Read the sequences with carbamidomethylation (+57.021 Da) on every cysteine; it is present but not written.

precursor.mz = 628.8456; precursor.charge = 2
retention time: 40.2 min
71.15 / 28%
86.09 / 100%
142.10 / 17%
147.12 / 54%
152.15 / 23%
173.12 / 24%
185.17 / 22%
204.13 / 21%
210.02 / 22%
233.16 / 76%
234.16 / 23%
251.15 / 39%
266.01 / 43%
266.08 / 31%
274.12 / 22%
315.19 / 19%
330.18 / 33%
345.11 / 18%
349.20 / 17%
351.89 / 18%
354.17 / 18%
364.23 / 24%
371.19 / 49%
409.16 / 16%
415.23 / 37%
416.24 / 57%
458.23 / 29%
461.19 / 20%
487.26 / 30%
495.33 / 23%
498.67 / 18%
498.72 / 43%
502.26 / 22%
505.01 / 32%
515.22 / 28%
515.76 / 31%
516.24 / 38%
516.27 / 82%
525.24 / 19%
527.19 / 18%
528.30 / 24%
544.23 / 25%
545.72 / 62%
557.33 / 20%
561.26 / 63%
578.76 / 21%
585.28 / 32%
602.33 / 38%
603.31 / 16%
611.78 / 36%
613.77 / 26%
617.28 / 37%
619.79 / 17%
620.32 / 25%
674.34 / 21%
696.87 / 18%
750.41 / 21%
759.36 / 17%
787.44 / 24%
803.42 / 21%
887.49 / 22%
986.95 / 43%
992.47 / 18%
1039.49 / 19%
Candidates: {"LLHQYPNIMK": "90%"}
Formula: C58H93N15O14S; Theoretical neutral mass: 1255.6747 Da; Precursor error: +1.5 ppm; Matched intensity: 11%; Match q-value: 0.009; Protein match: Malignant T-cell-amplified sequence 1 (L484_003051, W9RLW3)
Peak labels: 86.09 [immonium L/I], 364.23 [b3], 515.76 [y8^2], 602.33 [y5], 620.32 [precursor-NH3^2]

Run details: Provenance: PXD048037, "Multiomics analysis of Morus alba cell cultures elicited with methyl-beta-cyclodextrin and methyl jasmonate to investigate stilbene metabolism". Material from Morus alba was analysed. Sample conditions: material: suspension culture cells; extract: total protein, phenol extraction, tryptic digest. The peptides come from proteins digested with trypsin. Recorded with CID fragmentation (instrument: 6550 iFunnel Q-TOF LC/MS).